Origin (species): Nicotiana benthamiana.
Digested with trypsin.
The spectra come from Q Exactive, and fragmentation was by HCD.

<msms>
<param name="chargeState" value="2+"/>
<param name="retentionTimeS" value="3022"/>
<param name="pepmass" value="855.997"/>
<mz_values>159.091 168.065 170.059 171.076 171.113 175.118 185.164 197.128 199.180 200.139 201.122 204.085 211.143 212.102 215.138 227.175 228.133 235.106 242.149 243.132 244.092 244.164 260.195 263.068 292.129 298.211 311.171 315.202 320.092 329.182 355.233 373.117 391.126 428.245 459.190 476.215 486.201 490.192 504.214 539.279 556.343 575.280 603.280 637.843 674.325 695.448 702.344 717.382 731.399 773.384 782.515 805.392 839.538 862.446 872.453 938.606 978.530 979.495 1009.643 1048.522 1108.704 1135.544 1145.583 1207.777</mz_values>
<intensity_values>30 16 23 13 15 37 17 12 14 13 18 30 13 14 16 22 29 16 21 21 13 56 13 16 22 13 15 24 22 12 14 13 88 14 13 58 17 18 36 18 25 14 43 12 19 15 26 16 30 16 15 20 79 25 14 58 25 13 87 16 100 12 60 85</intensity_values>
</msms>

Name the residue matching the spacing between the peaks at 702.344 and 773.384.
A difference of 71.040 is observed; it matches alanine (A), residue mass 71.037.

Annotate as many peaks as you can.
244.164: y2 +PK, 315.202: y3 +A, 556.343: y5 +QL, 782.515: y7 +LL, 839.538: y8 +G, 938.606: y9 +V, 1009.643: y10 +A, 1108.704: y11 +V, 1207.777: y12 +V, 391.126: b4, 504.214: b5 +I, 603.280: b6 +V, 702.344: b7 +V, 773.384: b8 +A, 872.453: b9 +V, 212.102: b3-64, 373.117: b4-18, 486.201: b5-18, 539.279: b6-64, 476.215: a5, 171.113: int(VA), 199.180: int(LL-28), 227.175: int(LL), 228.133: int(AVG), 242.149: int(LQ), 263.068: int(M[Oxidation]D), 320.092: int(GM[Oxidation]D), 355.233: int(LLQ)

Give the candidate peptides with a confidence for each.
AGM[Oxidation]DIVVAVGLLQLAPK
Probability correct: 0.99

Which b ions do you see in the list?
b4, b5, b6, b7, b8 and b9.

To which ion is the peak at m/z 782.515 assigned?
The peak at m/z 782.515 is assigned to y7, which represents the last 7 residues (LLQLAPK), charge 1+.

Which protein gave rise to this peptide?
Peroxisomal membrane protein 11C (LOC104211187, A0A1U7UQX1, Nicotiana sylvestris), residues 187 to 203 (not unique: other genes encoding it, 3).

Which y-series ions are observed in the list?
y2, y3, y5, y7, y8, y9, y10, y11 and y12.